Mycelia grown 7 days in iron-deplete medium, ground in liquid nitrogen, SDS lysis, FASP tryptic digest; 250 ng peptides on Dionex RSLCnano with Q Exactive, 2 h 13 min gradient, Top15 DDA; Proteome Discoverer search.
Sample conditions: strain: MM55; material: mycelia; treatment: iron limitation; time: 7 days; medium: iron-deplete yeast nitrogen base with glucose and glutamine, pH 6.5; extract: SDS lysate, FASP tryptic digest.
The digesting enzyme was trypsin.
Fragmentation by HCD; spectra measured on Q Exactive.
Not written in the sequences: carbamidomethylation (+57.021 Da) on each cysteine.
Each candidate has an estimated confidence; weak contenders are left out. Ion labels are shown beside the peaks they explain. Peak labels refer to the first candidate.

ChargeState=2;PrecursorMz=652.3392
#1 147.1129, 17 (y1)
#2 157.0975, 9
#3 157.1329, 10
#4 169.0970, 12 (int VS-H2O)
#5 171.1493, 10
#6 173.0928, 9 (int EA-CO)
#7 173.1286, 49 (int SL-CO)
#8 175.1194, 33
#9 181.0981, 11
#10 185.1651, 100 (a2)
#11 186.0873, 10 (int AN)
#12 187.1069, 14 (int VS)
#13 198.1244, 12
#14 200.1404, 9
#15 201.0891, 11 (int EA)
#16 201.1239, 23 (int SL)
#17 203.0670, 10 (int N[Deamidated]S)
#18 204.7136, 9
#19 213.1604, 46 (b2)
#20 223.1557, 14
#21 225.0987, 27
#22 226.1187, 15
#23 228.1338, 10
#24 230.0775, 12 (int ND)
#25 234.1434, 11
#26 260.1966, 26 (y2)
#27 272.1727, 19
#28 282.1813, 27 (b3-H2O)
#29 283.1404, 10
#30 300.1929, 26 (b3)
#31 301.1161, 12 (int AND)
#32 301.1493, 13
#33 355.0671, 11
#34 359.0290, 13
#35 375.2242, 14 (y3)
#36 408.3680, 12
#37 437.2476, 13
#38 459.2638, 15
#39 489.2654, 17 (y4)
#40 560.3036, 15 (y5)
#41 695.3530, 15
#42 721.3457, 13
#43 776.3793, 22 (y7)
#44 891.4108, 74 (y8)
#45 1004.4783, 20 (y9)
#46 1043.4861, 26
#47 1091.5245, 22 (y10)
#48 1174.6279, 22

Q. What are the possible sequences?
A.
* IVSLN[Deamidated]SEANDLK 0.99

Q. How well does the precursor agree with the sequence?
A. theoretical_mz=652.3406; error=-2.2 ppm.

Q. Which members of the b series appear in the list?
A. b2 and b3.

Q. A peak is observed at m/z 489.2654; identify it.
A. The peak at m/z 489.2654 is the ion y4, which here means the last 4 residues (NDLK), charge 1+.